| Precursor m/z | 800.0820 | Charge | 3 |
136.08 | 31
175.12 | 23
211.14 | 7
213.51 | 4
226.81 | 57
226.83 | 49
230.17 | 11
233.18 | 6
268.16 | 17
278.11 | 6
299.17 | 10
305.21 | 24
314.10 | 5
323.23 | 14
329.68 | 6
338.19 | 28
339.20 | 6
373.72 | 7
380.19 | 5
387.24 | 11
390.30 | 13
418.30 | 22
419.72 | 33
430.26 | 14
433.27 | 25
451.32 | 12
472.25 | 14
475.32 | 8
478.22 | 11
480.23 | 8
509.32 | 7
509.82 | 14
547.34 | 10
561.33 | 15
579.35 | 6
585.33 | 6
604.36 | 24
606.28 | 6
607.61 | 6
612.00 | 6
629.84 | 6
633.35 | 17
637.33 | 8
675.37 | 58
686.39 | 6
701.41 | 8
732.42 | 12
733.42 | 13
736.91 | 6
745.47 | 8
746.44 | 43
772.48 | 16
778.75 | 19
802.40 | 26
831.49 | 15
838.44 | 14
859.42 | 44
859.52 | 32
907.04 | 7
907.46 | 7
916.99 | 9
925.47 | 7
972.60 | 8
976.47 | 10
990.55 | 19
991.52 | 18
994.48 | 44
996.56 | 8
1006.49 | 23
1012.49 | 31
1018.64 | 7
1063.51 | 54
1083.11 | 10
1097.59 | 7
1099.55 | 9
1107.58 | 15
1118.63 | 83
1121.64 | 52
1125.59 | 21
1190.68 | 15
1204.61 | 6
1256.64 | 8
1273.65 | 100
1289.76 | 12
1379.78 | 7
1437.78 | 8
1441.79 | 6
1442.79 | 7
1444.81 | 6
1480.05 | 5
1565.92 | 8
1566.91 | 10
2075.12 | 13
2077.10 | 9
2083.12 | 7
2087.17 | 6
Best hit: [TMTpro]-QQNYSSLPLGFGPVQSTDR (firm)
Theoretical neutral mass: 2397.2249 Da | Error: -0.3 ppm
Peaks accounted for: 175.12 y(1) +R; 478.22 y(4) +STD; 606.28 y(5) +Q; 802.40 y(7) +PV; 859.42 y(8) +G; 1006.49 y(9) +F; 1063.51 y(10) +G; 1273.65 y(12) +PL; 637.33 y(12)++; 433.27 b(1) +[TMTpro]-Q; 561.33 b(2) +Q; 675.37 b(3) +N; 838.44 b(4) +Y; 925.47 b(5) +S; 1012.49 b(6) +S; 1125.59 b(7) +L; 1256.64 y(12)-NH3; 907.46 b(5)-H2O; 994.48 b(6)-H2O; 1107.58 b(7)-H2O; 1204.61 b(8)-H2O; 1097.59 a(7); 268.16 PLG internal; 136.08 imm Y; 305.21 cleaved tag

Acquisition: The sample was obtained from Bdellovibrio bacteriovorus HD100. Digestion enzyme: trypsin. Data acquired on Orbitrap Fusion Lumos.